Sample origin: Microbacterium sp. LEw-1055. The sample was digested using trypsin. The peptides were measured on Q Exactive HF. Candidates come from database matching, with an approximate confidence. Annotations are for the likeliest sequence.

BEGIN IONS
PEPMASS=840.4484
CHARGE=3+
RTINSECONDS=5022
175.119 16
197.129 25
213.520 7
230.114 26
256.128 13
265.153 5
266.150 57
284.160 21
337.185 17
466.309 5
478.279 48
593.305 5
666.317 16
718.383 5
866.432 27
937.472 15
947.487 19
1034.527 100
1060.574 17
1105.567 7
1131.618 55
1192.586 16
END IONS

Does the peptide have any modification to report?
No reportable modification.

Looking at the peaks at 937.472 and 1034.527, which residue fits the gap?
The spacing of 97.055 matches proline (P), whose residue mass is 97.053.

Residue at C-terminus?
R, that is, arginine.

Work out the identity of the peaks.
y1 175.119, y4 478.279, y5 593.305, y8 866.432, y9 937.472, y10 1034.527, y11 1105.567, y12 1192.586, b2 230.114, b6 666.317, b9 947.487, b10 1060.574, b11 1131.618, int PV 197.129, int SAP 256.128, int PVS-18 266.150, int PVS 284.160

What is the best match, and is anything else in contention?
TQIADHPLALAPVSAPASSVDGFVR 99%

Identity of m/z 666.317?
For m/z 666.317, the assignment is b6: the first 6 residues (TQIADH), charge 1+.

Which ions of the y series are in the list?
y1, y4, y5, y8, y9, y10, y11 and y12.

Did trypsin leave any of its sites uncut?
Missed sites: 0.

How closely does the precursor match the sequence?
Computed m/z 840.4466, giving +2.1 ppm error.